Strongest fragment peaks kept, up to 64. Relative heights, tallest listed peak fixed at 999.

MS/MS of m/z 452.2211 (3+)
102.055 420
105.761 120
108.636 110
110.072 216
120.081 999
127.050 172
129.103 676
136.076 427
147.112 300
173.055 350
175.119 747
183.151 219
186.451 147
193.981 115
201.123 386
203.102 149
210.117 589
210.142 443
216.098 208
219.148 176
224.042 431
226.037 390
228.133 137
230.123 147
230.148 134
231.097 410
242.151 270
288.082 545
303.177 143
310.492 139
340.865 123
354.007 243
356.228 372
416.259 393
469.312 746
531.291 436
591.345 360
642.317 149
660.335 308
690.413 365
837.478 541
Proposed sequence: TEYTSIEDLQR (confidence 0.99)
Elemental formula: C57H91N15O23; Precursor mass error: +0.2 ppm; Intensity explained: 26%; Backbone bonds with an ion: 6 of 10; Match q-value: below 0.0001; Source protein: Chorismate synthase (aroC, P31104); Location: 174-184; Neutral mass: 1353.641 Da
Interpreted peaks: 175.119 [y1], 303.177 [y2], 416.259 [y3], 531.291 [y4], 660.335 [y5], 231.097 [b2], 642.317 [y5-H2O], 203.102 [a2], 102.055 [imm E], 136.076 [imm Y]

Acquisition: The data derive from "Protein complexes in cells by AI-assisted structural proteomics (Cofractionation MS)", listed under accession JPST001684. The sample under study is from Bacillus subtilis subsp. subtilis str. 168. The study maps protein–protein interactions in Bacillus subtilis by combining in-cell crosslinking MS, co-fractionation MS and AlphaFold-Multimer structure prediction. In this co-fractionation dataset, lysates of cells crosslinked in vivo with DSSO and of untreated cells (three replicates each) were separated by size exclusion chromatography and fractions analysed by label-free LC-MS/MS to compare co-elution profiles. Sample details: strain: 168. Protein cleavage by trypsin. These spectra were measured on Q Exactive.